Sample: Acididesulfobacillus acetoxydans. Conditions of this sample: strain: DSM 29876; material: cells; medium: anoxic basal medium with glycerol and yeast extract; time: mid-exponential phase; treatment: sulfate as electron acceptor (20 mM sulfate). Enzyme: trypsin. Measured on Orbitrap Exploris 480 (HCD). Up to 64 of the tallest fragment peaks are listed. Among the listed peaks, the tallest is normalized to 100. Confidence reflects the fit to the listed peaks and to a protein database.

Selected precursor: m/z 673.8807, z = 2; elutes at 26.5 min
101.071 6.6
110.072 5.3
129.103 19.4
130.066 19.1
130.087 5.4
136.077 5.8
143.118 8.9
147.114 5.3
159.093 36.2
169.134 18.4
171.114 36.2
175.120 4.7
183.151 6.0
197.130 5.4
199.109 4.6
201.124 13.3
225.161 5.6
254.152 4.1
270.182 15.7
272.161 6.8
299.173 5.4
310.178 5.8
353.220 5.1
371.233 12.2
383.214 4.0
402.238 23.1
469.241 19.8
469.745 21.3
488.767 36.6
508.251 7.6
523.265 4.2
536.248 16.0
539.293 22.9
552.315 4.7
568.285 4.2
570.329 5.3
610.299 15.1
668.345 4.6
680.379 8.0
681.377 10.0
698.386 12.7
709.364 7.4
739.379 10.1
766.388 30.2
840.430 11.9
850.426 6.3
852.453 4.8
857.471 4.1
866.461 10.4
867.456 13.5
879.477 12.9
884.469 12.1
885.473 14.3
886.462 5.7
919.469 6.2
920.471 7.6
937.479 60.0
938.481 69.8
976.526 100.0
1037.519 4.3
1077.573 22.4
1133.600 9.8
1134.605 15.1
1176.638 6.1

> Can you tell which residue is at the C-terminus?
Arginine (R)

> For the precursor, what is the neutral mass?
A neutral mass of 1345.747 Da follows from (m/z − 1.00728) × 2.

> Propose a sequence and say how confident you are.
  VAVTPLGVSSGFGR | 0.99

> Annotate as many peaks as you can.
y1	175.120
y5	523.265
y6	610.299
y7	709.364
y8	766.388
y9	879.477
y10	976.526
y10++	488.767
y11	1077.573
y11++	539.293
y12	1176.638
b2	171.114
b3	270.182
b4	371.233
b4-H2O	353.220
a2	143.118
Probably co-isolated: LGTQGLQWPVPTAEHPGTK (3+, m/z 673.03): y1 147.114, b3 272.161, y4 402.238, b6 570.329, b7 698.386, y7 739.379, y8 840.430, b8 884.469, y9 937.479, y11 1133.600